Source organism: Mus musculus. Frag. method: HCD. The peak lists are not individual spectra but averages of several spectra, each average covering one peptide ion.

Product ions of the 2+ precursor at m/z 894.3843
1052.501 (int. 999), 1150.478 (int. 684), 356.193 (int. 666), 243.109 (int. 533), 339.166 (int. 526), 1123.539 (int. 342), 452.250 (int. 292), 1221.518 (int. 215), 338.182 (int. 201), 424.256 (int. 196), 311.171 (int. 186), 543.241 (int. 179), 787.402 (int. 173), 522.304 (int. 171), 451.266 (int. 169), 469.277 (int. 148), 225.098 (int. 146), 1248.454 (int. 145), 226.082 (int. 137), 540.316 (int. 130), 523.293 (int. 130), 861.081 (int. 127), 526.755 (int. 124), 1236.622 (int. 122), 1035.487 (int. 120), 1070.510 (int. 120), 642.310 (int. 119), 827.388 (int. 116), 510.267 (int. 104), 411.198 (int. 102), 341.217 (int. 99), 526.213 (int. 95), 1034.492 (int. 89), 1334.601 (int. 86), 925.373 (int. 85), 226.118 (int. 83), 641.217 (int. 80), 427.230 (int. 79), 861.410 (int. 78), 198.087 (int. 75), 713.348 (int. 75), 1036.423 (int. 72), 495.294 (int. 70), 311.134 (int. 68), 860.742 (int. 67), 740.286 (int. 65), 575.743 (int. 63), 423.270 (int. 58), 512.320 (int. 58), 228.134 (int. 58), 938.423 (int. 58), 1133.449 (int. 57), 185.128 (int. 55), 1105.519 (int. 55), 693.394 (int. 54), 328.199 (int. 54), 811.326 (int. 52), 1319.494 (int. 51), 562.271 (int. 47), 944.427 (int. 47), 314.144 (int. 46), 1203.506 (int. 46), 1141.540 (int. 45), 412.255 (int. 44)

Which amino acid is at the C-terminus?
K = lysine.

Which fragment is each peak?
1248.454 -> y10; 1319.494 -> y11; 243.109 -> b2; 356.193 -> b3; 469.277 -> b4; 540.316 -> b5; 641.217 -> y5-H3PO4; 740.286 -> y6-H3PO4; 811.326 -> y7-H3PO4; 925.373 -> y8-H3PO4; 1150.478 -> y10-H3PO4; 575.743 -> y10-H3PO4++; 1221.518 -> y11-H3PO4; 1334.601 -> y12-H3PO4; 225.098 -> b2-H2O; 226.082 -> b2-NH3; 338.182 -> b3-H2O; 339.166 -> b3-NH3; 451.266 -> b4-H2O; 452.250 -> b4-NH3; 522.304 -> b5-H2O; 523.293 -> b5-NH3; 328.199 -> a3; 512.320 -> a5; 185.128 -> int LA; 226.118 -> int PQ; 228.134 -> int NL; 314.144 -> int QNA; 341.217 -> int NLL; 411.198 -> int APQN; 412.255 -> int NLLA; 510.267 -> int PQNAV

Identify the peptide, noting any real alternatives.
QNLLAPQNAVS[Phospho]S[Phospho]EEK
How sure: 0.99
Alternative assignments: none close

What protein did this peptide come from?
Osteopontin (Spp1, P10923), residues 51 to 65.

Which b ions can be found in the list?
b2, b3, b4 and b5.

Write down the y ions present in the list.
y10 and y11.